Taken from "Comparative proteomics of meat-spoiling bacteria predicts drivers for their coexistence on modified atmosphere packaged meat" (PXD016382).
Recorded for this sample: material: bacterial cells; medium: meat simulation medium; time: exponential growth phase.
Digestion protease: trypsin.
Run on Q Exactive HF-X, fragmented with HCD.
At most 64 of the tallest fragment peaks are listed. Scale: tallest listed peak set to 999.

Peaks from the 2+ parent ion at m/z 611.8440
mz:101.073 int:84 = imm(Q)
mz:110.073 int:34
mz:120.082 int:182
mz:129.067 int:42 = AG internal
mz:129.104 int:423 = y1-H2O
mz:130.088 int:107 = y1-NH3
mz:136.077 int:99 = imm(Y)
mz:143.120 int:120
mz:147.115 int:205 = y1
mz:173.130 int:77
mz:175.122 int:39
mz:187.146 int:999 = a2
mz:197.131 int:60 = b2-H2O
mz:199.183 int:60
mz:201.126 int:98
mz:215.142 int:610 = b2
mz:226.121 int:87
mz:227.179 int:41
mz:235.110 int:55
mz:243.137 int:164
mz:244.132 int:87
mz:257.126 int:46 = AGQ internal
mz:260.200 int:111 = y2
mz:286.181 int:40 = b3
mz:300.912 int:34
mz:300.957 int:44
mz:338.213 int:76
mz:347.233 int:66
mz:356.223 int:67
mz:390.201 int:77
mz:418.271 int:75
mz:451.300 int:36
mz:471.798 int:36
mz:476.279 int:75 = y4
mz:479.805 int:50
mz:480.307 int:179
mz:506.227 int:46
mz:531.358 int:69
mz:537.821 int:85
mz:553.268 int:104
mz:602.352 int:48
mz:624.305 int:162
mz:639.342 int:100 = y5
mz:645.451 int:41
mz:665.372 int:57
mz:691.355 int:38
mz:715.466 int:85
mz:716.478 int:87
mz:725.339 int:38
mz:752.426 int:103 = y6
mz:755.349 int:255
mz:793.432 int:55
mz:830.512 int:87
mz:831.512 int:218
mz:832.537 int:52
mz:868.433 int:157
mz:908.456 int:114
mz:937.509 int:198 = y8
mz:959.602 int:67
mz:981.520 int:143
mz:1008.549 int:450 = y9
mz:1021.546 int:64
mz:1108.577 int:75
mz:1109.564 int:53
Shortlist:
1. TLAGQLYSELK [0.99]
Modifications: none; Molecular formula: C55H91N13O18; Intensity explained: 48%; Bonds covered: 7 of 10; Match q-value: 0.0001; Order not fixed by the main ion series: T1-L2, G4-Q5, S8-E9
Likely also present: EILLMAYGADK, 2+, precursor 612.32. Ions: b2 243.137, b3 356.223, y4 390.201, y5 553.268, y6 624.305, y7 755.349, y8 868.433, y9 981.520